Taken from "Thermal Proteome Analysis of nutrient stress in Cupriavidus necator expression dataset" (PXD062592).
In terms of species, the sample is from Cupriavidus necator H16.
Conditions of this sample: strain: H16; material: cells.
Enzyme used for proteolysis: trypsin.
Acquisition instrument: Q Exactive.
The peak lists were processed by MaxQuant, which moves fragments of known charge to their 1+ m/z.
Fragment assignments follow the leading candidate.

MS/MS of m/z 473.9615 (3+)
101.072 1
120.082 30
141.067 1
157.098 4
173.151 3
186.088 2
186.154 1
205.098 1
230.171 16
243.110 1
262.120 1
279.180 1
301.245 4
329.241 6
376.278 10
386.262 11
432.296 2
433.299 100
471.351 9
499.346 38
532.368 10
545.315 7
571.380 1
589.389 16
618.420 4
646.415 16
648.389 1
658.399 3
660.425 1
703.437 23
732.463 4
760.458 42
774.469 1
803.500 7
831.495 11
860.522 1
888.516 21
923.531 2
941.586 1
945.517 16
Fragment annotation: 376.28 y1 +K(tmt), 433.30 y2 +G, 532.37 y3 +V, 589.39 y4 +G, 660.43 y5 +A, 774.47 y7 +GG, 329.24 b1 +(tmt)-V, 386.26 b2 +G, 499.35 b3 +L, 646.42 b4 +F, 703.44 b5 +G, 760.46 b6 +G, 831.50 b7 +A, 888.52 b8 +G, 571.38 y4-H2O, 301.25 a1, 471.35 a3, 618.42 a4, 732.46 a6, 803.50 a7, 860.52 a8, 157.10 GV internal, 186.09 GGA internal, 205.10 FG internal, 243.11 GGAG internal, 262.12 FGG internal, 120.08 imm F, 230.17 whole tag
Top hit: (tmt)-VGLFGGAGVGK(tmt), near certain
Modifications: a TMT 6/10/11-plex tag on the N-terminus and a TMT 6/10/11-plex tag on K11 | Elemental formula: C60[13C]8H112N14[15N]2O16 | Error: -1.7 ppm | Intensity explained: 90% | Taxon: Cupriavidus necator